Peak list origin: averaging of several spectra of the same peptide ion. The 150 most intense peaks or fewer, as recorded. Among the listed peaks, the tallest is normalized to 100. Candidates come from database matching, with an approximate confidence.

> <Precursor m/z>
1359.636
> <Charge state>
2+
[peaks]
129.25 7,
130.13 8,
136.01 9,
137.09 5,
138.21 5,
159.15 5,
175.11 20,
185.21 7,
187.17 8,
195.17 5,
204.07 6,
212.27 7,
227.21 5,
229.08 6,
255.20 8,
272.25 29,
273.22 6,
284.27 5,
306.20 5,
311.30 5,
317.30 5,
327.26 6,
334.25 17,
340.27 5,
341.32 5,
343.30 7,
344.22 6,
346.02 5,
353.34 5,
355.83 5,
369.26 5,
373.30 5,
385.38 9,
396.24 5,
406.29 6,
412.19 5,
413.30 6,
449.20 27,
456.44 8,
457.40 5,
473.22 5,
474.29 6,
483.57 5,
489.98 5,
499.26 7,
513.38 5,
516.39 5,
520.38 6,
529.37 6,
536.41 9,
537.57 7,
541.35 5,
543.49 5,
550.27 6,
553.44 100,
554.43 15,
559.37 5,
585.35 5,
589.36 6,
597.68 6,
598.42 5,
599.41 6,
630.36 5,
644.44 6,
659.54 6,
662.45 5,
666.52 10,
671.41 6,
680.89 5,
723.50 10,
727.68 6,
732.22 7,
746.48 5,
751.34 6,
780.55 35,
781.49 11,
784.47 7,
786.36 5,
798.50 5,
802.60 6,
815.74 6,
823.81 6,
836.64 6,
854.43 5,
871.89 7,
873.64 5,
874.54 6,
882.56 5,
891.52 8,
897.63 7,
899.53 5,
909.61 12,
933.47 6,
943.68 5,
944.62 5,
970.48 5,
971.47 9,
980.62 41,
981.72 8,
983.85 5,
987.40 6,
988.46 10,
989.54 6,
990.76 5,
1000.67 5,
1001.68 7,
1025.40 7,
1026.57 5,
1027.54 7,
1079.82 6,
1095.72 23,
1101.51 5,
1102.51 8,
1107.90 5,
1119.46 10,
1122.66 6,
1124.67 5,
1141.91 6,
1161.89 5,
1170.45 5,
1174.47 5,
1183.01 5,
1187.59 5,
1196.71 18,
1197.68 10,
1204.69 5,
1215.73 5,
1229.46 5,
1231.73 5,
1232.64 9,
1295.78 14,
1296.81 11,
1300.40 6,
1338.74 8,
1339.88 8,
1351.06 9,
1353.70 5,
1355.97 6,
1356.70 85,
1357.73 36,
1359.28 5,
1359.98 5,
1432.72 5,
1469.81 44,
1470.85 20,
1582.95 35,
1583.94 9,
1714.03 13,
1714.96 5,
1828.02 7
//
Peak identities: 175.11 (y1) | 272.25 (y2) | 385.38 (y3) | 456.44 (y4) | 553.44 (y5) | 666.52 (y6) | 723.50 (y7) | 780.55 (y8) | 909.61 (y9) | 980.62 (y10) | 1095.72 (y11) | 1196.71 (y12) | 1356.70 (y13) | 1469.81 (y14) | 1582.95 (y15) | 1714.03 (y16) | 1828.02 (y17) | 971.47 (y18++) | 334.25 (b2) | 449.20 (b3) | 891.52 (b7) | 255.20 (y2-NH3) | 536.41 (y5-NH3) | 1338.74 (y13-H2O) | 987.40 (b8-H2O) | 988.46 (b8-NH3) | 1119.46 (b9-NH3) | 1232.64 (b10-NH3) | 306.20 (a2) | 520.38 (a4) | 159.15 (imm(W)) | 554.43 (y5 iso1) | 781.49 (y8 iso1) | 981.72 (y10 iso1) | 989.54 (b8-NH3 iso1) | 1197.68 (y12 iso1) | 1357.73 (y13 iso1) | 1470.85 (y14 iso1) | 1583.94 (y15 iso1) | 1714.96 (y16 iso1)
What it could be:
  FWDVDNNNMLIC[Carbamidomethyl]TDAEGGLPALPR (confident)
Modifications: carbamidomethylation on C12
Theoretical neutral mass: 2717.2578 Da
Intensity explained: 54%
Order taken from the database: F1-W2, V4-N6

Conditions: Sampled organism(s): Zea mays. For these spectra the fragmentation method was HCD. Low-resolution MS/MS; allow 0.5 m/z on fragment masses.